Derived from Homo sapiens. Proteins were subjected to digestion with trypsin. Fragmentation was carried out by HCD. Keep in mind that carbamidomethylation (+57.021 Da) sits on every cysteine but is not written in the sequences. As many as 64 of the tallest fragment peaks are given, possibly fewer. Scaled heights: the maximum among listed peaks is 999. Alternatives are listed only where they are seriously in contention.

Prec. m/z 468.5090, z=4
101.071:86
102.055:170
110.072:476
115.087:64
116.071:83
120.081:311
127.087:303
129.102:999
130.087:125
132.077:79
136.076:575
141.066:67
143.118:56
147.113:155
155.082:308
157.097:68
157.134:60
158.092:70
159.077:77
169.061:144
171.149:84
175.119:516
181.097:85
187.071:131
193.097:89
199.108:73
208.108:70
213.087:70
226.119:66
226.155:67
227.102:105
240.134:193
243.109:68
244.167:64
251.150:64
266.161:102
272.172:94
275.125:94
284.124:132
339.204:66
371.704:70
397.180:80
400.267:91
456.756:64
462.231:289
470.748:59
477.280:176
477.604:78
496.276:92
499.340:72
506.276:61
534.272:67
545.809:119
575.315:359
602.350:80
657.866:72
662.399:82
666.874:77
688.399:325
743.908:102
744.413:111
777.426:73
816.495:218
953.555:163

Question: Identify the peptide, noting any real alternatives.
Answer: EGVVGPELHHKLLSAER [0.99]

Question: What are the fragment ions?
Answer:
* 175.119 = y1
* 462.231 = y4
* 575.315 = y5
* 688.399 = y6
* 816.495 = y7
* 953.555 = y8
* 477.280 = y8++
* 545.809 = y9++
* 602.350 = y10++
* 666.874 = y11++
* 743.908 = y13++
* 496.276 = y13+++
* 187.071 = b2
* 158.092 = y1-NH3
* 657.866 = y11-H2O++
* 169.061 = b2-H2O
* 102.055 = a1
* 159.077 = a2
* 284.124 = GPE internal
* 110.072 = imm. H
* 744.413 = y13++ M+1

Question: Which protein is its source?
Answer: Plectin (PLEC, Q15149), residues 2893 to 2909.

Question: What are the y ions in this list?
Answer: y1, y4, y5, y6, y7, y8, y9, y10, y11 and y13.

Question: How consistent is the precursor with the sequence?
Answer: Error in ppm: +0.4 (calculated m/z 468.5088).